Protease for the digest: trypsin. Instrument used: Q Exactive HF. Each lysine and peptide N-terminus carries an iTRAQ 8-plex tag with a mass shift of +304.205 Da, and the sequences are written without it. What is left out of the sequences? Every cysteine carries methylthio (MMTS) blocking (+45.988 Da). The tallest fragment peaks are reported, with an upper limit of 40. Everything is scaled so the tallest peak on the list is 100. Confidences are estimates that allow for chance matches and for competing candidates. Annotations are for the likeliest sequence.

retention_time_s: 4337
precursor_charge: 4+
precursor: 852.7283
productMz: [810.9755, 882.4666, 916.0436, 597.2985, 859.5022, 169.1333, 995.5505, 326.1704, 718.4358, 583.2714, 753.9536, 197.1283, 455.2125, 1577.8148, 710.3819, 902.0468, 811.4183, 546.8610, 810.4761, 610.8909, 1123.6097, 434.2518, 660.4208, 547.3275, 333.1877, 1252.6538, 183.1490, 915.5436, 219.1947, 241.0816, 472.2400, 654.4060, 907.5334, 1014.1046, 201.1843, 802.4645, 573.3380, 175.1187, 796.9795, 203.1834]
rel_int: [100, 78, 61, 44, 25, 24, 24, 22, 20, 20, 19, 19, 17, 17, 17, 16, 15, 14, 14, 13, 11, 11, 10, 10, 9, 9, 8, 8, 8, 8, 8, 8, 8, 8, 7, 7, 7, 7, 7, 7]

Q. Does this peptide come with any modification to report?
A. No, none.

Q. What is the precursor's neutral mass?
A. It comes to 3406.884 Da, via (m/z − 1.00728) × 4.

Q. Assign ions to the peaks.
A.
mz,ion
175.12,y1
333.19,y3
597.30,y5
710.38,y6
811.42,y7
882.47,y8
995.55,y9
1123.61,y10
1252.65,y11
1577.81,y14
434.25,b1
660.42,b3
546.86,b4^2
610.89,b5^2
654.41,b6^2
718.44,b7^2
753.95,b8^2
810.98,b9^2
859.50,b10^2
916.04,b11^2
1014.10,b13^2
802.46,b9-17^2
907.53,b11-17^2
169.13,PV-28 internal
197.13,PV internal
326.17,PVE internal
455.21,PVEE internal
583.27,PVEEQ internal

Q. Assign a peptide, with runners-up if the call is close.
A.
* ELLKQSQANPLPVEEQIATIYTGTR (prob. 0.99)

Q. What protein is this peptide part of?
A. ATP synthase subunit alpha, chloroplastic (atpA, P12112), residues 419 to 443; the same sequence is also encoded elsewhere (other genes: 6).